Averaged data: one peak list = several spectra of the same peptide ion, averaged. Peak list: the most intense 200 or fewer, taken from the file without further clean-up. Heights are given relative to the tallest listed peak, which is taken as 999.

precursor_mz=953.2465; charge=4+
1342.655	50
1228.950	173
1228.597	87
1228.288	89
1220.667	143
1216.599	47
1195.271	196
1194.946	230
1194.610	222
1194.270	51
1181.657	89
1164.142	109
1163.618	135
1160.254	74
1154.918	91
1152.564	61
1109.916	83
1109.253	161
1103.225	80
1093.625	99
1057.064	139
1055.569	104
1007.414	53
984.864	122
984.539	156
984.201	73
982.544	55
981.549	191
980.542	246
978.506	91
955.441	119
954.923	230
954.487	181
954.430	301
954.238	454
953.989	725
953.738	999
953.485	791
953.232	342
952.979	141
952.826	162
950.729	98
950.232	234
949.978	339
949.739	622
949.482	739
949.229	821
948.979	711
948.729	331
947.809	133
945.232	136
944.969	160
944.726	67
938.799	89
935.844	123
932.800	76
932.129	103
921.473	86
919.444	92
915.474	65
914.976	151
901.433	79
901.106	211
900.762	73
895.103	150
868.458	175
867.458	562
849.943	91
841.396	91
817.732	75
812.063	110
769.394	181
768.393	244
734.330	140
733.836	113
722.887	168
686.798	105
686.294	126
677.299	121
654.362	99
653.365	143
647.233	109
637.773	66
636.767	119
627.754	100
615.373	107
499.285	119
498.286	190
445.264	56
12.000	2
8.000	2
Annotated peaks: 953.738 prec++++ iso2, 949.229 prec-NH3++++ iso1, 953.485 prec++++ iso1, 949.482 prec-NH3++++ iso2, 953.989 prec++++ iso3, 948.979 prec-NH3++++, 949.739 prec-NH3++++ iso3, 867.458 y_8, 953.232 prec++++, 948.729 prec-H2O++++, 980.542 y_9, 768.393 y_7, 981.549 y_9 iso1, 769.394 y_7 iso1, 868.458 y_8 iso1, 722.887 y_13++, 984.539 y_27+++ iso1, 653.365 y_6, 734.330 b_13-NH3++, 1163.618 y_22++, 686.294 b_12++, 984.864 y_27+++ iso2, 677.299 b_12-H2O++, 636.767 b_11++, 733.836 b_13-H2O++, 647.233 b_6, 686.798 b_12++ iso1, 627.754 b_11-H2O++, 1093.625 y_10, 654.362 y_6 iso1, 919.444 b_17-NH3++, 841.396 b_15-NH3++, 978.506 y_18++, 1160.254 b_32+++, 984.201 y_27+++, 445.264 y_4, 982.544 y_9 iso2, 1007.414 b_9, 1194.270 y_33+++
Plausible peptides:
1) QTGEAC[+57.0215]NVFQHVLTLGVKPNATTYSLLVDAHLANK (confident, 99%)
PTMs: carbamidomethylation on C6; Intensity explained: 60%; Cleavages seen: 16 of 34

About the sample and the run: Sampled organism(s): Zea mays. MS2 fragmentation method: CID.